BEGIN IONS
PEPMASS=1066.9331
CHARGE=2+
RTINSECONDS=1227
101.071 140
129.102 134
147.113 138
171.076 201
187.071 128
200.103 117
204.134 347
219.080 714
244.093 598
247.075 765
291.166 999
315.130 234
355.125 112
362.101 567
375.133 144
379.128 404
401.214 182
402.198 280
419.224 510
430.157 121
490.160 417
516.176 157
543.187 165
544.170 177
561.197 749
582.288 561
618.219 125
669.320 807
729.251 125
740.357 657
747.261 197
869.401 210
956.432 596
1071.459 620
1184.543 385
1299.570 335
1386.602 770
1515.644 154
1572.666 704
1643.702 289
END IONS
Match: DMDQAGESDLDSEASYQSGK
How sure: 0.99
Monoisotopic mass: 2131.8488 Da
Precursor error: +1.3 ppm
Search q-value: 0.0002
Source protein: DotF (dotF, O54615)
Position in protein: 21-40
Protein's organism: Legionella pneumophila
Precursor neutral mass: 2131.852 Da
Cleavage: one end was not made by the enzyme
Residues the ladder does not order: D1-M2
Marked peaks: 147.113 (y1) | 204.134 (y2) | 291.166 (y3) | 419.224 (y4) | 582.288 (y5) | 669.320 (y6) | 740.357 (y7) | 869.401 (y8) | 956.432 (y9) | 1071.459 (y10) | 1184.543 (y11) | 1299.570 (y12) | 1386.602 (y13) | 1515.644 (y14) | 1572.666 (y15) | 1643.702 (y16) | 247.075 (b2) | 362.101 (b3) | 490.160 (b4) | 561.197 (b5) | 618.219 (b6) | 747.261 (b7) | 129.102 (y1-H2O) | 401.214 (y4-H2O) | 402.198 (y4-NH3) | 543.187 (b5-H2O) | 544.170 (b5-NH3) | 729.251 (b7-H2O) | 219.080 (a2) | 187.071 (internal-GE) | 200.103 (internal-QA) | 244.093 (internal-DQ) | 315.130 (internal-DQA) | 375.133 (internal-MDQ) | 101.071 (immonium Q)

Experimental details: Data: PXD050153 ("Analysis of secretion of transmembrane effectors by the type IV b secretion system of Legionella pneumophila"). Organism(s): Legionella pneumophila. Digested with trypsin. Acquired on Q Exactive with HCD.